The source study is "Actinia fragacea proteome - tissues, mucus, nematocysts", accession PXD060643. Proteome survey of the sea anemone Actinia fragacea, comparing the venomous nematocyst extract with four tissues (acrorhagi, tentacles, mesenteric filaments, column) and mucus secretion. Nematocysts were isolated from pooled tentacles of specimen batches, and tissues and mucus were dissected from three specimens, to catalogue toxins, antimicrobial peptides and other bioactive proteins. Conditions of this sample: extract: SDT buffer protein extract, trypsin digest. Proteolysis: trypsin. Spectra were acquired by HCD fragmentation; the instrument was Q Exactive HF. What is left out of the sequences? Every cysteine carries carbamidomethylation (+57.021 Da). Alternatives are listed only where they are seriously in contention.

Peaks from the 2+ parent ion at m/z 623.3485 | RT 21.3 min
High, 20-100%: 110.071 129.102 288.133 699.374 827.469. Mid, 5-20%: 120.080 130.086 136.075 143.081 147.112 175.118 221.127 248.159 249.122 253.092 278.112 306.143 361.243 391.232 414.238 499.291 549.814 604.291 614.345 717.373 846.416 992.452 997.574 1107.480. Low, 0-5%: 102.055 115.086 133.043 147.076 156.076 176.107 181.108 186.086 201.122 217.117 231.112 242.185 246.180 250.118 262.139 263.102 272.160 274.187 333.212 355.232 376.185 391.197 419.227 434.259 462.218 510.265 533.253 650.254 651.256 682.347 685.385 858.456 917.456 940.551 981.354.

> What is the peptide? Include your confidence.
FTGLKPAQVER (0.99)

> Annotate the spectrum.
175.118 y1 | 699.374 y6 | 827.469 y7 | 414.238 y7²⁺ | 940.551 y8 | 997.574 y9 | 499.291 y9²⁺ | 549.814 y10²⁺ | 249.122 b2 | 306.143 b3 | 419.227 b4 | 682.347 y6-NH3 | 231.112 b2-H2O | 288.133 b3-H2O | 221.127 a2 | 391.232 a4 | 614.345 prec-H2O²⁺ | 242.185 int LK | 272.160 int TGL | 102.055 Imm-E | 120.080 Imm-F